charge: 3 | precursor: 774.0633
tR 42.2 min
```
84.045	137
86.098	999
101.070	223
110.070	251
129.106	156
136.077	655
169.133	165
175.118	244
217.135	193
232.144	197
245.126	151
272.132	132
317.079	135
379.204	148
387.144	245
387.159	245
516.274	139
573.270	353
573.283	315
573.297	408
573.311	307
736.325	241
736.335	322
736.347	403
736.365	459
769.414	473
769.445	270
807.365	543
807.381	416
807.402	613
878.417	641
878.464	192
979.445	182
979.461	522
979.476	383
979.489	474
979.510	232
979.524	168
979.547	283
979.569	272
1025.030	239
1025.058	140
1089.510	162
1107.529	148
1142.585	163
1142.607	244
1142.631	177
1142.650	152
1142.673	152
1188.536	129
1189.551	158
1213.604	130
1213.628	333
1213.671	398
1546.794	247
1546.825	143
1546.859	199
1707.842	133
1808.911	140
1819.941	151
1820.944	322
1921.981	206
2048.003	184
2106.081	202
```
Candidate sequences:
  [Carbamyl]-DLDLLRPIYAQTAAYGHFGR (favoured, 80%)
Measured neutral mass: 2319.168 Da
Marked peaks:
mz,ion
84.045,immonium Q-NH3
86.098,immonium L/I
101.070,immonium Q
110.070,immonium H
136.077,immonium Y
175.118,y1
232.144,y2
379.204,y3
387.144,b3
516.274,y4
573.283,y5
573.297,int(PIYAQ)
736.347,y6
769.414,b6
807.381,y7
878.417,y8
979.476,y9
979.547,b8
1025.030,y18²⁺
1089.510,y10-H2O
1107.529,y10
1142.631,b9
1213.671,b10
1707.842,y15
1820.944,y16

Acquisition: Sample: Streptomyces globisporus. Streptomyces isolates from the rhizosphere of wild medicinal plants are screened for novel bioactive compounds, with shotgun proteomics used to support discovery and characterization. Isolates were grown in ISP-4 broth for three days and their intracellular proteins were profiled. Sample details: material: mycelium; setting: rhizosphere isolate of wild medicinal plants; medium: ISP-4 broth; time: 3 days growth; extract: intracellular proteins, tryptic digest. Protease: trypsin. The peptides were measured on TripleTOF 5600.